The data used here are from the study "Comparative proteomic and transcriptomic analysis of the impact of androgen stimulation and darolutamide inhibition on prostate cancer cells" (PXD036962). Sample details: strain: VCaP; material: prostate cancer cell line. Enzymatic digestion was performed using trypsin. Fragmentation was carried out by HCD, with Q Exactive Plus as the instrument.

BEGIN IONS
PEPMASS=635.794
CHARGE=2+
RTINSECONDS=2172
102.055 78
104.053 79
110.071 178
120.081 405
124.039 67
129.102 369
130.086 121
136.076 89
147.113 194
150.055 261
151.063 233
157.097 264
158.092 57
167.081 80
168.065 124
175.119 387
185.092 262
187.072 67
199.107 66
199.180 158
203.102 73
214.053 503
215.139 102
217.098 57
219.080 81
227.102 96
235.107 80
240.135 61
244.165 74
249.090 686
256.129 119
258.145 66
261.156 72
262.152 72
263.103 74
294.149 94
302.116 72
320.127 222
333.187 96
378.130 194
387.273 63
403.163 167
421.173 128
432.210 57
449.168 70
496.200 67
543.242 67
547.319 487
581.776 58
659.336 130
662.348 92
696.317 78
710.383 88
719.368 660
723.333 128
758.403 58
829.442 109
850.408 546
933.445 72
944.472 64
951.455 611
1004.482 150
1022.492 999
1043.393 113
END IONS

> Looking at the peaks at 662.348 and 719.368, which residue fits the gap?
It works out to 57.020, which fits glycine (G) (residue mass 57.021).

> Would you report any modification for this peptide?
Yes, list oxidation on M2.

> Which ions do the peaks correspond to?
y1 +R	175.119
y2 +S	262.152
y3 +A	333.187
y5 +TL	547.319
y6 +D	662.348
y7 +G	719.368
y8 +M	850.408
y9 +T	951.455
y10 +A	1022.492
b2 +TM[Oxidation]	249.090
b3 +A	320.127
b4 +T	421.173
y1-NH3	158.092
y9-H2O	933.445
y10-H2O	1004.482
b2-CH4SO	185.092
b3-CH4SO	256.129
b3-H2O	302.116
b4-H2O	403.163
int. TL	215.139
int. M[Oxidation]A	219.080
Imm-M	104.053

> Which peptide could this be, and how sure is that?
TM[Oxidation]ATMGDTLASR
Estimated probability: 0.99

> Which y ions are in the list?
y1, y2, y3, y5, y6, y7, y8, y9 and y10.

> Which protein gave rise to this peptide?
Protein transport protein Sec16A (SEC16A, O15027), residues 1722 to 1733.

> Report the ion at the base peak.
The ion observed at m/z 1022.492 is y10. It represents the last 10 residues (ATMGDTLASR), charge 1+.

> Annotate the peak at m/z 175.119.
Identity of m/z 175.119: y1 - the last residue (R), charge 1+.